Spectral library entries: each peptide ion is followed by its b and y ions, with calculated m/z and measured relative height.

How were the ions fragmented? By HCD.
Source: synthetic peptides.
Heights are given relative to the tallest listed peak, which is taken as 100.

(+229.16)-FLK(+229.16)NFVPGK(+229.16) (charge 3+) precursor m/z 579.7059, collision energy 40
"265.679","4" = y3++
"376.276","15" = y1
"377.239","14" = b1
"424.294","7" = b3++
"433.297","13" = y2
"481.315","37" = b4++
"490.323","8" = b2
"530.350","100" = y3
"554.850","42" = b5++
"604.384","15" = b6++
"624.397","4" = y7++
"629.418","11" = y4
"680.939","4" = y8++
"776.487","4" = y5
"847.581","2" = b3
"890.530","4" = y6
"961.624","7" = b4
"1108.692","6" = b5
"1207.760","4" = b6

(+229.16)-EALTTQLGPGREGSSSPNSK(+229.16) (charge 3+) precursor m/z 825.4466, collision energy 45
"337.705","1" = y4++
"359.213","100" = b1
"376.276","33" = y1
"430.250","94" = b2
"463.308","24" = y2
"543.334","62" = b3
"577.351","11" = y3
"639.336","1" = y10++
"644.382","41" = b4
"674.403","48" = y4
"677.388","2" = b11++
"716.373","3" = y12++
"744.884","3" = y13++
"745.429","23" = b5
"761.435","14" = y5
"848.468","7" = y6
"865.455","2" = y15++
"873.488","31" = b6
"915.979","1" = y16++
"935.500","5" = y7
"966.503","2" = y17++
"986.572","11" = b7
"992.521","11" = y8
"1006.516","1" = b18++
"1043.593","9" = b8
"1050.032","1" = b19++
"1058.563","2" = y19++
"1121.564","6" = y9
"1197.668","2" = b10
"1431.739","2" = y12
"1488.760","4" = y13
"1601.844","2" = y14

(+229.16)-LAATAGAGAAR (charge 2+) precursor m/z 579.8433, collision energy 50
"175.119","100" = y1
"246.156","10" = y2
"317.193","5" = y3
"343.254","55" = b1
"374.215","8" = y4
"414.291","38" = b2
"445.252","5" = y5
"485.328","27" = b3
"502.273","7" = y6
"573.310","8" = y7
"586.376","22" = b4
"657.413","8" = b5
"674.358","4" = y8
"714.435","27" = b6
"745.395","5" = y9
"785.472","5" = b7
"816.432","9" = y10
"842.493","6" = b8

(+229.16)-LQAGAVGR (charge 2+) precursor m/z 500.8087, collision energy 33
"175.119","89" = y1
"232.140","10" = y2
"331.209","7" = y3
"343.254","59" = b1
"459.267","17" = y5
"471.313","37" = b2
"530.305","33" = y6
"542.350","17" = b3
"599.371","36" = b4
"658.363","74" = y7
"670.409","100" = b5
"769.477","53" = b6
"826.498","40" = b7

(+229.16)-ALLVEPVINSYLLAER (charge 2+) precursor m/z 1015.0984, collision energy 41
"175.119","28" = y1
"301.207","83" = b1
"304.162","4" = y2
"375.199","6" = y3
"414.291","100" = b2
"488.283","6" = y4
"527.375","95" = b3
"601.367","5" = y5
"626.444","39" = b4
"755.486","47" = b5
"764.430","5" = y6
"851.462","5" = y7
"852.539","4" = b6
"951.608","17" = b7
"965.505","8" = y8
"1064.692","5" = b8
"1078.589","6" = y9
"1177.658","3" = y10
"1274.710","56" = y11
"1403.753","20" = y12
"1502.821","19" = y13
"1615.905","10" = y14
"1728.990","6" = y15

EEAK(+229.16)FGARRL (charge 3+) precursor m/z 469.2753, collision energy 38
"132.102","10" = y1
"259.092","100" = b2
"286.685","13" = y5++
"288.203","36" = y2
"344.197","13" = b4++
"360.219","15" = y6++
"559.811","82" = b8++
"574.367","36" = y8++
"687.387","33" = b4
"719.431","13" = y6

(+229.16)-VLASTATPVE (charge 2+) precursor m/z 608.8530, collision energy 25
"148.060","4" = y1
"247.129","4" = y2
"329.239","1" = b1
"344.182","95" = y3
"445.229","8" = y4
"513.360","2" = b3
"701.440","6" = b5
"772.477","18" = b6
"873.524","100" = b7
"1069.646","2" = b9